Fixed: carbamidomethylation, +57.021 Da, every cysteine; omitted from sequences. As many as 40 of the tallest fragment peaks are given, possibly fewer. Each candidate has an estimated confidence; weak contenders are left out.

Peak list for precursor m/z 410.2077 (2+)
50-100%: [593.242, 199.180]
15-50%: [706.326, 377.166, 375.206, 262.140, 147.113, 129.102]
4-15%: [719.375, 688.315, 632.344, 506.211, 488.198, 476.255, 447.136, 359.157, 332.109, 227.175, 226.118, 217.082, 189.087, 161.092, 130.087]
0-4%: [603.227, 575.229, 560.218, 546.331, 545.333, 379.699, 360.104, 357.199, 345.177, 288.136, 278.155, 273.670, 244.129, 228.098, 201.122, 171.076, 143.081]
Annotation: y1 +K (147.11), y2 +D (262.14), y3 +D (377.17), y4 +E (506.21), y5 +S (593.24), y6 +L (706.33), b2 +LL (227.18), y1-18 (129.10), y1-17 (130.09), y2-18 (244.13), y3-18 (359.16), y4-18 (488.20), y5-18 (575.23), y6-18 (688.32), a2 (199.18), int(SE-28) (189.09), int(LS) (201.12), int(SE) (217.08), int(SED) (332.11), int(EDD) (360.10), int(SEDD) (447.14)
Best match: LLSEDDK (prob. 99%)
Modifications: none
Precursor mass error: -1.6 ppm
Bonds covered: 6 of 6
Protein: PHD finger protein 14 isoform X1 (LOC113500783, A0A7E5WAL0)
Residues: 445-451
Taxon: Trichoplusia ni
Measured neutral mass: 818.401 Da
Residues whose order the peaks leave open: none

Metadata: Organism: Trichoplusia ni. Conditions of this sample: strain: High Five cells; material: purified recombinant human UBR4/KCMF1/CALM1 complex with copurified insect proteins; extract: HisTrap affinity and size-exclusion purification. Protease used: trypsin. Data were collected with HCD fragmentation on Orbitrap Exploris 480.